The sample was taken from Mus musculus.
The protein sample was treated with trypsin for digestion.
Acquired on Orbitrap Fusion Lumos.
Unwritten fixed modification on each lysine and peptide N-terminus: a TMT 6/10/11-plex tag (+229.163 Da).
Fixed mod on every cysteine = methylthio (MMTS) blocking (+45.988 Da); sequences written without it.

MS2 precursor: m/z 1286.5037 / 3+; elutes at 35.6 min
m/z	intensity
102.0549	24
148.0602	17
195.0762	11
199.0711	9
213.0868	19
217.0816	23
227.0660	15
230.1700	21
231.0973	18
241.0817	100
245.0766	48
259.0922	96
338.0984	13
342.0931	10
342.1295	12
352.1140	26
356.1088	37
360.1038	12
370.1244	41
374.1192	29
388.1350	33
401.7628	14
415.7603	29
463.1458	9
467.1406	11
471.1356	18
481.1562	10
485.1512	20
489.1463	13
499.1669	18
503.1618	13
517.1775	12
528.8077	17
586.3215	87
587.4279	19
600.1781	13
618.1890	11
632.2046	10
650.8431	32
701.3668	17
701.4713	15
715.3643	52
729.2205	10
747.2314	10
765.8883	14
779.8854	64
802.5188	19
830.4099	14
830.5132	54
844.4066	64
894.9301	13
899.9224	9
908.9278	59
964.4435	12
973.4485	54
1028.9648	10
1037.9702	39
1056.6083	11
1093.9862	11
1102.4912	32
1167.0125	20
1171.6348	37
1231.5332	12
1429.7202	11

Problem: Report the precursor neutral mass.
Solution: With 1.00728 as the proton mass, (m/z − 1.00728) × 3 = 3856.489 Da.

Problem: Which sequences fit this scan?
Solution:
1. KNEPEDEEEEEEEEEEEDDEEEEEDEE 0.99

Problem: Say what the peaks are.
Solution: immonium E 102.0549; y1 148.0602; ED-CO internal 217.0816; ED-H2O internal 227.0660; intact tag 230.1700; ED internal 245.0766; y2-H2O 259.0922; EDD-H2O internal 342.0931; PED internal 342.1295; EDD internal 360.1038; EEE-H2O internal 370.1244; y3-H2O 374.1192; EEE internal 388.1350; b3++ 415.7603; EEDD internal 489.1463; y4-H2O 503.1618; EEEE internal 517.1775; b5++ 528.8077; b6++ 586.3215; b1 587.4279; y5-H2O 632.2046; b7++ 650.8431; b2 701.4713; b8++ 715.3643; b9++ 779.8854; a3 802.5188; b3 830.5132; b10++ 844.4066; b11-H2O++ 899.9224; b11++ 908.9278; b12-H2O++ 964.4435; b12++ 973.4485; b13-H2O++ 1028.9648; b13++ 1037.9702; b5 1056.6083; b14-NH3++ 1093.9862; b14++ 1102.4912; b15++ 1167.0125; b6 1171.6348; b16++ 1231.5332; b8 1429.7202

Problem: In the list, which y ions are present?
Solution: y1.